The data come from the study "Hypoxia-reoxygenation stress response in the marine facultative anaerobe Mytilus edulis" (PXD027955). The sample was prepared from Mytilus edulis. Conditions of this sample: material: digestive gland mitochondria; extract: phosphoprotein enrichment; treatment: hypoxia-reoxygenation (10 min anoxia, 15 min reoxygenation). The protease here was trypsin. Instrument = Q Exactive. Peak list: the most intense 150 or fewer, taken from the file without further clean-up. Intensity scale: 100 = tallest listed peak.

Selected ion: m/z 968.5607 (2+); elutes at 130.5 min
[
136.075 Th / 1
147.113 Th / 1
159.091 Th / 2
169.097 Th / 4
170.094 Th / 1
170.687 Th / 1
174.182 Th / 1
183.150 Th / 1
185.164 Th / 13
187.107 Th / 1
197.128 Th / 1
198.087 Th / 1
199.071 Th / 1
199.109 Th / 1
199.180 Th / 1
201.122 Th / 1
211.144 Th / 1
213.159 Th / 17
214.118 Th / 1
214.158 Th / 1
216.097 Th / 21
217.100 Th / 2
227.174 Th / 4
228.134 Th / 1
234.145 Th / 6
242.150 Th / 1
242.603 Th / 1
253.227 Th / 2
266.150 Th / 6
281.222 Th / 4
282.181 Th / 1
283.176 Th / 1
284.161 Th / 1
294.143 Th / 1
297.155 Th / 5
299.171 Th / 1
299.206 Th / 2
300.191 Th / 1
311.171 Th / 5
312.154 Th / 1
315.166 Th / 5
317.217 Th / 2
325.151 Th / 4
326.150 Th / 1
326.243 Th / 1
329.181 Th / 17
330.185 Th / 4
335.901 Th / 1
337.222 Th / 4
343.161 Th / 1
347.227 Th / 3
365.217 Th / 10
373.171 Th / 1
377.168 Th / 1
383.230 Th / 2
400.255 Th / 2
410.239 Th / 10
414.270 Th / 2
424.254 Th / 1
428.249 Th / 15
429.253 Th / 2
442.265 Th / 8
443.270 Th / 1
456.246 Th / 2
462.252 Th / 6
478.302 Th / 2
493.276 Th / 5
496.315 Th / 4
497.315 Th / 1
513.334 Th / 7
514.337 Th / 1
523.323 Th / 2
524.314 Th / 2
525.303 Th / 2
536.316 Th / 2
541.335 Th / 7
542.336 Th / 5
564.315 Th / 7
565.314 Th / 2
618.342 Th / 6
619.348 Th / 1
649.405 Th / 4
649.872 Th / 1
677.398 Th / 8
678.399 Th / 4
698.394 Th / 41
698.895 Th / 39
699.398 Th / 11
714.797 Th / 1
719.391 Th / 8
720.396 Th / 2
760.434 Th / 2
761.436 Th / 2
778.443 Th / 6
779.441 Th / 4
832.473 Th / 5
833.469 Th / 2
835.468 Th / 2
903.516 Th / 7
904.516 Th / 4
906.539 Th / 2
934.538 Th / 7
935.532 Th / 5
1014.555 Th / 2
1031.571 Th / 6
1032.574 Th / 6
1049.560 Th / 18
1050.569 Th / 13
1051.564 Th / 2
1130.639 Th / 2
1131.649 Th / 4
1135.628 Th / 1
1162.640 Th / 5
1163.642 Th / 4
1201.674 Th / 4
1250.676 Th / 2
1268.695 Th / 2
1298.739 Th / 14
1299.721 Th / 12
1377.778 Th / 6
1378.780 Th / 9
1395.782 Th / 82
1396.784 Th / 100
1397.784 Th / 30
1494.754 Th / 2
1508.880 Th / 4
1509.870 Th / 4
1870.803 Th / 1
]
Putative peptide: LVSQLPPAVQALTGVDLSK, probability 99%
Formula: C87H150N22O27 | Theoretical neutral mass: 1935.1041 Da | Explained intensity: 76% | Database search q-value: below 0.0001 | Measured neutral mass: 1935.107 Da
Marked peaks:
147.113	y1
169.097	internal PA
183.150	internal LP-CO
185.164	a2
187.107	internal VS
198.087	internal SQ-H2O
201.122	internal LS
211.144	internal LP
213.159	b2
216.097	internal SQ
217.100	internal SQ isotope
228.134	internal VQ
234.145	y2
242.150	internal QL
266.150	internal PPA
282.181	b3-H2O
297.155	internal VSQ-H2O
299.171	internal AVQ
300.191	b3
311.171	internal SQL-H2O
315.166	internal VSQ
329.181	internal SQL
330.185	internal SQL isotope
347.227	y3
365.217	internal PPAV
373.171	internal TGVD
400.255	a4
410.239	b4-H2O
428.249	b4
429.253	b4 isotope
462.252	y4
493.276	internal PPAVQ
513.334	a5
514.337	a5 isotope
523.323	b5-H2O
524.314	b5-NH3
541.335	b5
542.336	b5 isotope
564.315	internal PPAVQA
565.314	internal PPAVQA isotope
618.342	y6
619.348	y6 isotope
649.872	y13²⁺
698.394	y14²⁺
698.895	y14²⁺ isotope
699.398	y14²⁺ 2nd isotope
719.391	y7
720.396	y7 isotope
832.473	y8
833.469	y8 isotope
903.516	y9
904.516	y9 isotope
1014.555	y10-NH3
1031.571	y10
1032.574	y10 isotope
1130.639	y11
1201.674	y12
1298.739	y13
1377.778	y14-H2O
1378.780	y14-H2O isotope
1395.782	y14
1396.784	y14 isotope
1397.784	y14 2nd isotope
1508.880	y15